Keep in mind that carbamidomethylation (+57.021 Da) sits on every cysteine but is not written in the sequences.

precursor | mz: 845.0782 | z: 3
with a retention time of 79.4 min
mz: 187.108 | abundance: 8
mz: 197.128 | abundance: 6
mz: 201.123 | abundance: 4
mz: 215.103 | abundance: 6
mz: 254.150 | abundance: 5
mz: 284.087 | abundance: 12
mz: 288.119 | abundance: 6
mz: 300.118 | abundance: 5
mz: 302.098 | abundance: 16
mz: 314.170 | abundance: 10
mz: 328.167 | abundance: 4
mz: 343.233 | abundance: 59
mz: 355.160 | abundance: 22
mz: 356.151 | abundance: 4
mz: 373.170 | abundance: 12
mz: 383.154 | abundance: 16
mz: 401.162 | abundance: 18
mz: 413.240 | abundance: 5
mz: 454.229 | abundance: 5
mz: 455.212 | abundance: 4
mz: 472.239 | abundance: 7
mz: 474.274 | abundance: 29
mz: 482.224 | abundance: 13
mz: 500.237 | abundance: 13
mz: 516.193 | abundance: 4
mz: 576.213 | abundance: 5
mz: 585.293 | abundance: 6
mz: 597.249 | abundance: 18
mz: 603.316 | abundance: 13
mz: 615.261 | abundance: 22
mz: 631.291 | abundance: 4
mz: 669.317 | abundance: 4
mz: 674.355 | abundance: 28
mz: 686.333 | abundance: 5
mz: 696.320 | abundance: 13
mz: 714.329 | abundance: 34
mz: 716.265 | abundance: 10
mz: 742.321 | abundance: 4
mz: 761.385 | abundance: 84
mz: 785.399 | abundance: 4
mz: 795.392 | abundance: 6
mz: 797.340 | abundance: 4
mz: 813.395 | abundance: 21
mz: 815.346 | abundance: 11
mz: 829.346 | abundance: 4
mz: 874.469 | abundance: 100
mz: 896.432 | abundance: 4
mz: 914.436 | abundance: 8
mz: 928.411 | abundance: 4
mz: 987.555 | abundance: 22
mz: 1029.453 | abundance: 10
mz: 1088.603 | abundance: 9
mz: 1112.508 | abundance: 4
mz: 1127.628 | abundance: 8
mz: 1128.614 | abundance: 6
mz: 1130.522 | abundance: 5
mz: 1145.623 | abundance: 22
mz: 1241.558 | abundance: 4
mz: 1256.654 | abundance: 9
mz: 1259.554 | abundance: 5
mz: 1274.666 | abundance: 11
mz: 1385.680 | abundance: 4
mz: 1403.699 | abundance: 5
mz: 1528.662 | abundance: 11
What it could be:
- EGDVVDVVTDTEEGTILSAEMPVK - 0.99
Monoisotopic mass: 2532.2153 Da
Intensity explained: 84%
Bond coverage: 18 of 23
Residues whose order the peaks leave open: E1-D3, D10-T11, P22-K24
Ions assigned:
- 187.11: internal-DV-CO
- 197.13: internal-PV
- 201.12: internal-VT
- 215.10: internal-DV
- 284.09: b3-H2O
- 288.12: internal-EGT
- 302.10: b3
- 314.17: internal-DVV
- 328.17: internal-MPV
- 343.23: y3
- 373.17: a4
- 383.15: b4-H2O
- 401.16: b4
- 413.24: internal-VVDV
- 472.24: a5
- 474.27: y4
- 482.22: b5-H2O
- 500.24: b5
- 597.25: b6-H2O
- 603.32: y5
- 615.26: b6
- 674.36: y6
- 686.33: a7
- 696.32: b7-H2O
- 714.33: b7
- 761.39: y7
- 785.40: a8
- 795.39: b8-H2O
- 813.40: b8
- 874.47: y8
- 896.43: b9-H2O
- 914.44: b9
- 987.56: y9
- 1088.60: y10
- 1112.51: b11-H2O
- 1130.52: b11
- 1145.62: y11
- 1241.56: b12-H2O
- 1256.65: y12-H2O
- 1259.55: b12
- 1274.67: y12
- 1403.70: y13
- 1528.66: b15-H2O

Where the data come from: The sample comes from Segatella baroniae B14. Recorded for this sample: strain: B14; material: cells; medium: M2-B. enzyme=trypsin. Instrument and fragmentation method: Q Exactive HF, HCD.